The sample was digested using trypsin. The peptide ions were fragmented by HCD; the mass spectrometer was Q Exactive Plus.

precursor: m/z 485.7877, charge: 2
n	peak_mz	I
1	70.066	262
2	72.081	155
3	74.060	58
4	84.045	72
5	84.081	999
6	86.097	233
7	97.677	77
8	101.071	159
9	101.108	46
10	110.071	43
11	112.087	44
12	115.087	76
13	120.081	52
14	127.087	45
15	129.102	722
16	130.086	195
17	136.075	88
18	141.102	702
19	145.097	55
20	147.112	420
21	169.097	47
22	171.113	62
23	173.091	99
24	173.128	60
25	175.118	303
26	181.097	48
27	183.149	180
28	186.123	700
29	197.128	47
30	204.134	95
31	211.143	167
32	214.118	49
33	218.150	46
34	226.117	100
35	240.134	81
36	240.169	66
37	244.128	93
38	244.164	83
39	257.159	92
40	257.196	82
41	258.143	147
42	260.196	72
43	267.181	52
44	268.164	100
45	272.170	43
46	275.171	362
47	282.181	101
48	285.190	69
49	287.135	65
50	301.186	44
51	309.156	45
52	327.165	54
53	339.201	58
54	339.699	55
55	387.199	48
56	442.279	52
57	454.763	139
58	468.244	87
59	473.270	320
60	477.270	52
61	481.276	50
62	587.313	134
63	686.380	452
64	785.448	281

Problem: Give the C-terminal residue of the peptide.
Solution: Lysine (K).

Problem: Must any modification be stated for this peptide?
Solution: Negative.

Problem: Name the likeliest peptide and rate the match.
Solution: GKVVNPTQK
ID confidence: almost certain

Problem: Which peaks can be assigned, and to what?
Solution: 70.066 (imm P), 72.081 (imm V), 74.060 (imm T), 84.045 (imm Q-NH3), 84.081 (imm K-NH3), 101.071 (imm Q), 101.108 (imm K), 129.102 (y1-H2O), 130.086 (y1-NH3), 147.112 (y1), 169.097 (b2-NH3), 186.123 (b2), 257.159 (y2-H2O), 257.196 (a3), 258.143 (y2-NH3), 267.181 (b3-H2O), 268.164 (b3-NH3), 275.171 (y2), 285.190 (b3), 309.156 (internal-PTQ-H2O), 327.165 (internal-PTQ), 339.699 (b7-H2O++), 473.270 (y4), 477.270 (precursor-NH3++), 481.276 (b5-NH3), 587.313 (y5), 686.380 (y6), 785.448 (y7)

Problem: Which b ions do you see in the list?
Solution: b2 and b3.

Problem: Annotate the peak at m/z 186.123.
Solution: The signal at m/z 186.123 is annotated b2: the first 2 residues (GK), charge 1+.